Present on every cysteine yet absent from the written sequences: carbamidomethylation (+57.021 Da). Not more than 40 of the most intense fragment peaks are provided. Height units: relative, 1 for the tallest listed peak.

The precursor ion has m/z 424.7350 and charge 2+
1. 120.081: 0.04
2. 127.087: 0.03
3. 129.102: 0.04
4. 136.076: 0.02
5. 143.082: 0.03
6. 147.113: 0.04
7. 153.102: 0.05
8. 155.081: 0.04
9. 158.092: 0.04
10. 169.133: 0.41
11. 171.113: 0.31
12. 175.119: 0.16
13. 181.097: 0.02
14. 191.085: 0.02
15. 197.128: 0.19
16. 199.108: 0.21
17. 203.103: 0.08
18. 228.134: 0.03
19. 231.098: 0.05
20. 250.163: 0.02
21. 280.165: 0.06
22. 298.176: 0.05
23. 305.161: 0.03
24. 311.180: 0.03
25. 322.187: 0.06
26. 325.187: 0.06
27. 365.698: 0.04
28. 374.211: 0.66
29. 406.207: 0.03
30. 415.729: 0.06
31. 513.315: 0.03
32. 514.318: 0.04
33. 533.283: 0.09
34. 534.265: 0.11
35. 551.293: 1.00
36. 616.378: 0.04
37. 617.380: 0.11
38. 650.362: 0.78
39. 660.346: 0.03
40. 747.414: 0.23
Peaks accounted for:
175.119,y1 +R
322.187,y2 +F
551.293,y4 +QT
650.362,y5 +V
747.414,y6 +P
374.211,y6 2+
199.108,b2 +TP
298.176,b3 +V
158.092,y1-NH3
305.161,y2-NH3
406.207,y3-NH3
533.283,y4-H2O
534.265,y4-NH3
365.698,y6-NH3 2+
181.097,b2-H2O
280.165,b3-H2O
171.113,a2
415.729,precursor-H2O 2+
169.133,int. PV-CO
197.128,int. PV
228.134,int. VQ
325.187,int. PVQ
120.081,immonium F
Interpretation: TPVQTFR - 0.99
Modified residues: none
Calculated monoisotopic mass: 847.4552 Da
Explained intensity: 87%
Bond coverage: 5 of 6
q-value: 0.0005
Protein: Coatomer subunit alpha (A0A0F7SNQ0)
Location: 288-294
Residues the ladder does not order: Q4-T5

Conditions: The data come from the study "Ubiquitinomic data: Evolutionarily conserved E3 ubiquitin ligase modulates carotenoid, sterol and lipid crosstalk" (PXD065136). Sample source (organism): Phaffia rhodozyma. Experimental condition: strain: CBS 6938; material: cells; time: 12 h culture; extract: K-ε-GG ubiquitin remnant peptide enrichment. The peptides come from proteins digested with trypsin. Acquisition: HCD on Q Exactive HF-X.